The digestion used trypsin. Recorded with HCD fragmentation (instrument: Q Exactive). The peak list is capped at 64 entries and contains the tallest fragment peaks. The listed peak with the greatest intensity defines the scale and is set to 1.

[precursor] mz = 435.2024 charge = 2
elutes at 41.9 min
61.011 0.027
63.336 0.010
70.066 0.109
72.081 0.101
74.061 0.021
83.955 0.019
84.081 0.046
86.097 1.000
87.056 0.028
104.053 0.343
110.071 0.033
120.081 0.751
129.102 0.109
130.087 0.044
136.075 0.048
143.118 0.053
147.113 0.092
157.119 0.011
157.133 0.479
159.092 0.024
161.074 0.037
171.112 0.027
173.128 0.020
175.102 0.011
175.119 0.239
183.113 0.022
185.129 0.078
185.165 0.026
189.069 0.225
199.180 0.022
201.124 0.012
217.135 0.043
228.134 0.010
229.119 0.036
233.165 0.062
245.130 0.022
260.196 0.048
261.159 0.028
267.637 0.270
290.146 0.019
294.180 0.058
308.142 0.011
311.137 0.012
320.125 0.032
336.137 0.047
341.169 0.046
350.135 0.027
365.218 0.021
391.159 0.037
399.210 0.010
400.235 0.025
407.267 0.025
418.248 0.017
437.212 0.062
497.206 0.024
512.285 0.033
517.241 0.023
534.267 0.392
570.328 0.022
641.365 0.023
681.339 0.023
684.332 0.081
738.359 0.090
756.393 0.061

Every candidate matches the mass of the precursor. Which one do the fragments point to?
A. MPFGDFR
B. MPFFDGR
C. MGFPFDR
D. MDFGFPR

C
Ion types: b and y; matched: 3 for A, 2 for B, 10 for C and 2 for D.

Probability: 99%
Ion assignments:
  70.066 immonium P
  104.053 immonium M
  120.081 immonium F
  161.074 a2+
  175.119 y1+
  189.069 b2+
  217.135 internal FP-CO
  245.130 internal FP
  267.637 y4++
  290.146 y2+
  308.142 a3+
  336.137 b3+
  341.169 y5++
  437.212 y3+
  517.241 y4-NH3+
  534.267 y4+
  681.339 y5+
  738.359 y6+